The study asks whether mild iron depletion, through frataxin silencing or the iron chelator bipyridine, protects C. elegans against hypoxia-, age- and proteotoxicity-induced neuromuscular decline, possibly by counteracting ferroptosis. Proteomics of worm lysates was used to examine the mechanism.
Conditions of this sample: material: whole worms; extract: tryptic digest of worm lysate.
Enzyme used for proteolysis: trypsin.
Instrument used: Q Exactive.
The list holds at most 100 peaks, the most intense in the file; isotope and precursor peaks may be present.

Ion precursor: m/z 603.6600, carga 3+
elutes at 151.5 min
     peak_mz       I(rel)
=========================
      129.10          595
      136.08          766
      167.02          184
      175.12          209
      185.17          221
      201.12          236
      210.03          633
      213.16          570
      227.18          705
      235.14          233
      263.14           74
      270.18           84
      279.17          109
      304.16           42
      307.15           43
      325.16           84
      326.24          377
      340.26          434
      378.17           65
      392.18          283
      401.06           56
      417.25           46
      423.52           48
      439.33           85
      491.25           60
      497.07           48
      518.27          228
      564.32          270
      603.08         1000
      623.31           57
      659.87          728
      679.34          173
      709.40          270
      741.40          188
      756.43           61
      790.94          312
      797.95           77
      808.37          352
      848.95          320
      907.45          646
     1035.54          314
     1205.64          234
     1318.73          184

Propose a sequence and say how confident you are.
LDYVLGLKVEDFLER
Estimated confidence: fairly high
Also possible: n/a

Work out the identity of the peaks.
- 136.08: immonium Y
- 175.12: y1
- 185.17: int(VL-CO)
- 201.12: a2
- 213.16: int(VL)
- 235.14: int(YV-CO)
- 263.14: int(YV)
- 270.18: int(VLG)
- 304.16: y2
- 378.17: int(DYV)
- 392.18: b3
- 417.25: y3
- 491.25: b4
- 518.27: y8(2+)
- 564.32: y4
- 659.87: y11(2+)
- 679.34: y5
- 709.40: y12(2+)
- 756.43: b7-H2O
- 790.94: y13(2+)
- 808.37: y6
- 907.45: y7
- 1035.54: y8
- 1205.64: y10
- 1318.73: y11

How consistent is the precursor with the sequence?
We calculate m/z 603.6646, so the error is -7.6 ppm.